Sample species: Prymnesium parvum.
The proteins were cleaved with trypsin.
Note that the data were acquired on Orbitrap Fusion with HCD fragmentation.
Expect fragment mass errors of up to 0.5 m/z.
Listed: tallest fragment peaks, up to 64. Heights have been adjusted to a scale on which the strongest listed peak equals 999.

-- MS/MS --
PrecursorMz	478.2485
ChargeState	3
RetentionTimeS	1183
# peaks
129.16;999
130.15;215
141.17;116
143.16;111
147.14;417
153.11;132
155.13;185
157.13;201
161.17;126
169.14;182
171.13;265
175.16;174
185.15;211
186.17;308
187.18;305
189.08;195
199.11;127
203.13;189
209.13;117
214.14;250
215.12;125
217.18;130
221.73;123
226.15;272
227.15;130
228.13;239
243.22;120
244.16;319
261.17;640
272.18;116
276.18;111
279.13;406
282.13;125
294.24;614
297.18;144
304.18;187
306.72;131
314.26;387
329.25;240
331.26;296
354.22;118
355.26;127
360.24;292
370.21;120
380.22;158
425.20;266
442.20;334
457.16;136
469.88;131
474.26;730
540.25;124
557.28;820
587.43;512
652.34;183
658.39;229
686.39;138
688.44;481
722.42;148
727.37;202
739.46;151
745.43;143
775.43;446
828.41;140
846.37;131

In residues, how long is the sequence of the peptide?
14 amino acid residues.

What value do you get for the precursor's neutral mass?
Computed: 1431.724 Da. Method: (m/z − 1.00728) × 3.

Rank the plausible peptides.
KGGAQDTSTLNVNK (prob. 0.99)

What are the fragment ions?
y1-H2O = 129.16 | y1 = 147.14 | b2-NH3 = 169.14 | b2 = 186.17 | b5++ = 221.73 | b3-NH3 = 226.15 | b3 = 243.22 | y2-NH3 = 244.16 | y2 = 261.17 | b6++ = 279.13 | y5++ = 294.24 | b4-NH3 = 297.18 | b4 = 314.26 | y3 = 360.24 | b5-NH3 = 425.20 | b5 = 442.20 | y4 = 474.26 | b6-NH3 = 540.25 | b6 = 557.28 | y5 = 587.43 | b7 = 658.39 | y6 = 688.44 | b8-H2O = 727.37 | b8 = 745.43 | y7 = 775.43 | b9-H2O = 828.41 | b9 = 846.37

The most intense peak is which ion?
The signal at m/z 129.16 is annotated y1-H2O: the last residue (K), charge 1+ after loss of water.

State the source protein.
cGMP-dependent protein kinase (AB1Y20_012674, A0AB34ILH4), residues 250 to 263.

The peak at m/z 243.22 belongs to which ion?
m/z 243.22 is identified as b3, representing the first 3 residues (KGG), charge 1+.

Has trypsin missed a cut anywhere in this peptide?
1 in total, after K1.